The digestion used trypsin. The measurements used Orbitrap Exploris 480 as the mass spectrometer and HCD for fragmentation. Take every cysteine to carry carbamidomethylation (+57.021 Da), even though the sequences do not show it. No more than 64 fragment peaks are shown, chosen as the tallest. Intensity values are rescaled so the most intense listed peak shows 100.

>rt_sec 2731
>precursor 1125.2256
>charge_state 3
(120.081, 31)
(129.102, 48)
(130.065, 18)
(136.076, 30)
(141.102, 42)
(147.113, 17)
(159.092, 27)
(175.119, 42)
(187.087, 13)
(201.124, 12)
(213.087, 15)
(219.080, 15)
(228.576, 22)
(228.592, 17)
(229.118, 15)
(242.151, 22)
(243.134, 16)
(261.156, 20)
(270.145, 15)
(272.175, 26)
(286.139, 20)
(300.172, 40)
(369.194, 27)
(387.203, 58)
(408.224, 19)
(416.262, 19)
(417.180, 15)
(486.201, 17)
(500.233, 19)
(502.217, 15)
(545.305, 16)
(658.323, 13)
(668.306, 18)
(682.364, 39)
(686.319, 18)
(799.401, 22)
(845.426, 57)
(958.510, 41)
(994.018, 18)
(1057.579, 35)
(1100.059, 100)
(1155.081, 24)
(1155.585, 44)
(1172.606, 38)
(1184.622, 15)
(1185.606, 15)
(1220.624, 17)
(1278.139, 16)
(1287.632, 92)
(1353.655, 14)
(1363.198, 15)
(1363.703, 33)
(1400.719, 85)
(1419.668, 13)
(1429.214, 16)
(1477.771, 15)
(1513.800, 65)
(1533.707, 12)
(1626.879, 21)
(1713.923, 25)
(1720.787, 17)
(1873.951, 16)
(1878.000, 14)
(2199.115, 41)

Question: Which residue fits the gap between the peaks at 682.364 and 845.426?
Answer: Between the peaks lies a gap of 163.062, matching tyrosine (Y), for which the residue mass is 163.063.

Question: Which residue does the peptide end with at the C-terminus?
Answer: Arginine (R).

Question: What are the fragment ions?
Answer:
* 175.119 = y1
* 416.262 = y4
* 545.305 = y5
* 682.364 = y6
* 845.426 = y7
* 958.510 = y8
* 1057.579 = y9
* 1172.606 = y10
* 1287.632 = y11
* 1400.719 = y12
* 1513.800 = y13
* 1626.879 = y14
* 1713.923 = y15
* 1873.951 = y16
* 994.018 = y17++
* 2199.115 = y19
* 1100.059 = y19++
* 1220.624 = y21++
* 1278.139 = y22++
* 1363.198 = y24++
* 300.172 = b2
* 387.203 = b3
* 1155.585 = y10-NH3
* 1155.081 = y20-H2O++
* 369.194 = b3-H2O
* 500.233 = b4-H2O
* 272.175 = a2
* 201.124 = int SL
* 213.087 = int PD
* 219.080 = int SM
* 229.118 = int LD
* 242.151 = int LQ
* 286.139 = int GLD
* 417.180 = int MGLD
* 486.201 = int PDLC
* 686.319 = int PDLCSL
* 136.076 = imm Y
* 159.092 = imm W
* 1363.703 = y24++ iso1

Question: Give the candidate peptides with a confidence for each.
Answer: LWSMMGLDLQPDLCSLLIDDVIYHEAAVR
Match confidence: secure, 99%
Could also be: none

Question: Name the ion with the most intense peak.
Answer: You are looking at y19++ at m/z 1100.059, which corresponds to the last 19 residues (PDLCSLLIDDVIYHEAAVR), charge 2+.

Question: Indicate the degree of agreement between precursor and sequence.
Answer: Calc. m/z 1125.2258, error -0.2 ppm.

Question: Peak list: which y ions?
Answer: y1, y4, y5, y6, y7, y8, y9, y10, y11, y12, y13, y14, y15, y16, y17, y19, y21, y22 and y24.